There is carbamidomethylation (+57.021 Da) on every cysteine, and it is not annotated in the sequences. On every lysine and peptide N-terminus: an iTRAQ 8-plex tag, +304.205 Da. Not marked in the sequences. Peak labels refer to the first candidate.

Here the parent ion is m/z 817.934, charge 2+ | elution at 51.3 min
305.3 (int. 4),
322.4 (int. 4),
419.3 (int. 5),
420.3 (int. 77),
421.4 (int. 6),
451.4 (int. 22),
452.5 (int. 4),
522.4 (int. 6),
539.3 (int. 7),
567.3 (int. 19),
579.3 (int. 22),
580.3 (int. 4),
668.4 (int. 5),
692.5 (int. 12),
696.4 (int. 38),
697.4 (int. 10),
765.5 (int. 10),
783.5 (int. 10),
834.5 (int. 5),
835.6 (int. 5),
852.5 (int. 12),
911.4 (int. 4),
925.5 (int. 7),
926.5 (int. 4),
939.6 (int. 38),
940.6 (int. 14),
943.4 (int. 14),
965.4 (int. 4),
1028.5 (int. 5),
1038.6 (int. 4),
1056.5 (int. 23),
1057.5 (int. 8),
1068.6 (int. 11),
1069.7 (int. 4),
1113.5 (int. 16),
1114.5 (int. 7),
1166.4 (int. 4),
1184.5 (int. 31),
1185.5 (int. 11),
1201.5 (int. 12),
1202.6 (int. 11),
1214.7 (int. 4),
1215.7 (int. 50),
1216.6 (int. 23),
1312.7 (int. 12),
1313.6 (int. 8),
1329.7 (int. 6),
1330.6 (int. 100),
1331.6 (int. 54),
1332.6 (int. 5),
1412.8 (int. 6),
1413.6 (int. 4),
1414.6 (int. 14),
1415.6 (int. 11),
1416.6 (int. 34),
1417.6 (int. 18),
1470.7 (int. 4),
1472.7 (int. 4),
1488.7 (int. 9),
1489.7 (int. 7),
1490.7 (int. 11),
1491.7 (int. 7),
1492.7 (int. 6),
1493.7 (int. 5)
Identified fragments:
y1: 451.4
y2: 522.4
y3: 579.3
y4: 692.5
y5: 852.5
y6: 939.6
y7: 1068.6
y8: 1215.7
b1: 420.3
b2: 567.3
b3: 696.4
b4: 783.5
b5: 943.4
b6: 1056.5
b7: 1113.5
b8: 1184.5
y5-18: 834.5
y5-17: 835.6
b4-18: 765.5
b5-18: 925.5
b6-18: 1038.6
a2: 539.3
a3: 668.4
a6: 1028.5
b1 M+1: 421.4
y1 M+1: 452.5
y3 M+1: 580.3
b3 M+1: 697.4
b5-18 M+1: 926.5
y6 M+1: 940.6
b6 M+1: 1057.5
y7 M+1: 1069.7
b7 M+1: 1114.5
b8 M+1: 1185.5
y8 M+1: 1216.6
Possible sequences:
* DFESCLGAK (confident)
Theoretical neutral mass: 1633.8595 Da | Backbone bonds with an ion: 8 of 8 | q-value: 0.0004 | Protein: Cytoplasmic aconitate hydratase (Aco1, Q63270)

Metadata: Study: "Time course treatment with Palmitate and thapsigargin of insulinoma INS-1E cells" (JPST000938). Material from Rattus rattus was analysed. Sample conditions: material: INS-1E insulinoma cells; strain: INS-1E. The protease used was trypsin. Spectra were recorded on LTQ Orbitrap Velos using CID fragmentation. Low-resolution MS/MS; allow 0.5 m/z on fragment masses.